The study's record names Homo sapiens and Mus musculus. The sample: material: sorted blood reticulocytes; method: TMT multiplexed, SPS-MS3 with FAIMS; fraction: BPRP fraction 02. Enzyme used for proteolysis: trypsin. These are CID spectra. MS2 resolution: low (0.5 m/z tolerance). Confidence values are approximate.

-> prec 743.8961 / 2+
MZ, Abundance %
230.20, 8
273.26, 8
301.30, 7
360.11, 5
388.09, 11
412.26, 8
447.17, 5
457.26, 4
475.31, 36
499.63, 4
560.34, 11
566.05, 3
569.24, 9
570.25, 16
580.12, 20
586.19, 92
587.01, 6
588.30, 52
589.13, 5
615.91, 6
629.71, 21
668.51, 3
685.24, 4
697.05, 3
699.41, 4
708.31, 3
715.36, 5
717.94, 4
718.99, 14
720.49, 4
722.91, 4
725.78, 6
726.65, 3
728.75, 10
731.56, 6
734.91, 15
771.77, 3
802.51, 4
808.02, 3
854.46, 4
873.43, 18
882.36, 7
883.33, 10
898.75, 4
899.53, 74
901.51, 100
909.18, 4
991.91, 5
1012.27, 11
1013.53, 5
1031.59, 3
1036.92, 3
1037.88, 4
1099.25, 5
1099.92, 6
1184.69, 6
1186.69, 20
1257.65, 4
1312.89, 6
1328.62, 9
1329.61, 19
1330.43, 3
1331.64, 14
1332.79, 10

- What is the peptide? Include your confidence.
  (tmt)-ASSLPSEPWQR
Assignment confidence: very high

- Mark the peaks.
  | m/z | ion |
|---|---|
| 273.26 | a1 |
| 301.30 | b1 |
| 360.11 | a2 |
| 388.09 | b2 |
| 447.17 | a3 |
| 457.26 | b3-H2O |
| 475.31 | b3 |
| 560.34 | a4 |
| 569.24 | y4-NH3 |
| 570.25 | b4-H2O |
| 586.19 | y4 |
| 587.01 | y4 M+1 |
| 588.30 | b4 |
| 589.13 | b4 M+1 |
| 685.24 | b5 |
| 715.36 | y5 |
| 734.91 | precursor-H2O^2+ |
| 802.51 | y6 |
| 873.43 | a7 |
| 882.36 | y7-NH3 |
| 883.33 | b7-H2O |
| 899.53 | y7 |
| 901.51 | b7 |
| 1012.27 | y8 |
| 1184.69 | b9 |
| 1186.69 | y10 |

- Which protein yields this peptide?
  Protein FAM117A (Fam117a, Q7TNF9, Mus musculus), residues 425 to 435.

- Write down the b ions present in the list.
  b1, b2, b3, b4, b5, b7 and b9.

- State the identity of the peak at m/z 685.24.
  m/z: 685.24 | Ion: b5 | Description: the first 5 residues (ASSLP), charge 1+

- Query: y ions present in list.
  y4, y5, y6, y7, y8 and y10.